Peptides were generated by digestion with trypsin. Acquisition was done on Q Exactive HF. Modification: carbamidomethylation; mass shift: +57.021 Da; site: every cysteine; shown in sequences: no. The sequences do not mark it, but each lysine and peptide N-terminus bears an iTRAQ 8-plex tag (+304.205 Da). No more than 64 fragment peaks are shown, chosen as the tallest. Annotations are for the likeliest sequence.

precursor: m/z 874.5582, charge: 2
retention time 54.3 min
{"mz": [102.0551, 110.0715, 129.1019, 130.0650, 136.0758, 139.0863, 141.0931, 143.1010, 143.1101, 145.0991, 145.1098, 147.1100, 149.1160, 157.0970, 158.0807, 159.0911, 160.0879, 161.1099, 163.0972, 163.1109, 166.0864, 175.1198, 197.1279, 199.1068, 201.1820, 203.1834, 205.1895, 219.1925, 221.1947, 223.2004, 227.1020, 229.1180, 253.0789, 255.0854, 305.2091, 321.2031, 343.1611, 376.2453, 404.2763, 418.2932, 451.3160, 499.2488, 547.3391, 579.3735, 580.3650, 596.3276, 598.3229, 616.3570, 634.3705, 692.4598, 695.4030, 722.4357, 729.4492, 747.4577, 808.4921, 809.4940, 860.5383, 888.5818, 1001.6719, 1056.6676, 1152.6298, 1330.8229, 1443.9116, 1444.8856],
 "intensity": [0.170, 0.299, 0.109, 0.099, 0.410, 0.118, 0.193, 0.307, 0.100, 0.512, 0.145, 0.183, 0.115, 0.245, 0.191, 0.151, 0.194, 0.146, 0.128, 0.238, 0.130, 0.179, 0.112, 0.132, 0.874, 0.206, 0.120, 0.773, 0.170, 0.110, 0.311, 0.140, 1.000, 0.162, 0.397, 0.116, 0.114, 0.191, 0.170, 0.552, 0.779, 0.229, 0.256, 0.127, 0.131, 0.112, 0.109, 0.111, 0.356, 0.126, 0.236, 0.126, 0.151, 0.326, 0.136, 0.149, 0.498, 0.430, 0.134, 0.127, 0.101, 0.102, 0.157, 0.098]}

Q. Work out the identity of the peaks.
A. [(451.3160, "y1 +K"), (579.3735, "y2 +Q"), (692.4598, "y3 +I"), (888.5818, "y5 +PV"), (1001.6719, "y6 +L"), (1330.8229, "y9 +ESI"), (418.2932, "b1 +L"), (547.3391, "b2 +E"), (634.3705, "b3 +S"), (747.4577, "b4 +I"), (860.5383, "b5 +L"), (1056.6676, "b7 +PV"), (616.3570, "b3-H2O"), (729.4492, "b4-H2O"), (102.0551, "E immonium")]

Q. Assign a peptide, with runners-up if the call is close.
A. LESILPVIQK
Certainty: 0.99

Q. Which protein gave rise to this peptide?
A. ATPase ASNA1 homolog (C7M84_024785, A0A423U039), residues 194 to 203.

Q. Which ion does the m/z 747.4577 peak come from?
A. The ion b4 gives the peak at m/z 747.4577; it corresponds to the first 4 residues (LESI), charge 1+.

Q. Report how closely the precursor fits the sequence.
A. Error -2.9 ppm vs. calculated m/z 874.5607.

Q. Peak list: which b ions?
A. b1, b2, b3, b4, b5 and b7.